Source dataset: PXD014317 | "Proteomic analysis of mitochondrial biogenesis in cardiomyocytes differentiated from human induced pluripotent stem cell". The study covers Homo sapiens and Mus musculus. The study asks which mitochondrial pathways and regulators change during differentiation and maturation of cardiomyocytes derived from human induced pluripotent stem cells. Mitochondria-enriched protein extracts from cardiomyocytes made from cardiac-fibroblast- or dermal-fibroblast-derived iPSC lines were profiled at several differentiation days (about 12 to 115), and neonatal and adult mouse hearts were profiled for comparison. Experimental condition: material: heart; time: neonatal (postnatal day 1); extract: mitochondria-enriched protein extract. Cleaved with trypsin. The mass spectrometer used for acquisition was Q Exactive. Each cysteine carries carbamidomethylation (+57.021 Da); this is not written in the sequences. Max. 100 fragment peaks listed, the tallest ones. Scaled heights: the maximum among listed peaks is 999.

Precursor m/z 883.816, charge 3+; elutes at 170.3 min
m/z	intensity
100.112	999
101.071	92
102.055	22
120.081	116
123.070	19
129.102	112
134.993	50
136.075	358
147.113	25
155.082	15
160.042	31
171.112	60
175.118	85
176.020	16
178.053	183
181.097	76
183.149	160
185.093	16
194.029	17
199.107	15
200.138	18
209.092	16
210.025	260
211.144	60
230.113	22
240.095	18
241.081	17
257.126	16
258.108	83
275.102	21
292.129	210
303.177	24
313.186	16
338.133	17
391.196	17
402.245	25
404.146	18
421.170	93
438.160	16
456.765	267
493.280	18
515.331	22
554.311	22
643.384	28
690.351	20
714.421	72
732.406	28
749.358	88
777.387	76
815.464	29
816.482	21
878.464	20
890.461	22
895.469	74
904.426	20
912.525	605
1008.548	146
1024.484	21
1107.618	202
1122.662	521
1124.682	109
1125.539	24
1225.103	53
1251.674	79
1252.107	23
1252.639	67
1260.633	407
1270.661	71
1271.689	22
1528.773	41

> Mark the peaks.
175.118 y1, 303.177 y2, 402.245 y3, 515.331 y4, 643.384 y5, 714.421 y6, 815.464 y7, 912.525 y8, 456.765 y8^2, 1122.662 y10, 732.406 b6, 895.469 b7, 1008.548 b8, 1107.618 b9, 554.311 b9^2, 313.186 int. LAQ, 391.196 int. VYQ, 421.170 int. YQE, 101.071 Q immonium, 102.055 E immonium, 136.075 Y immonium

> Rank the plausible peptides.
1. KLAQQYYLVYQEPIPTAQLVQR (near certain, 99%)

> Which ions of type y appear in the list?
y1, y2, y3, y4, y5, y6, y7, y8 and y10.

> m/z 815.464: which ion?
The identity of the m/z 815.464 peak is y7: the last 7 residues (TAQLVQR), charge 1+.

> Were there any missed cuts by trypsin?
Number missed: 1, directly after K1.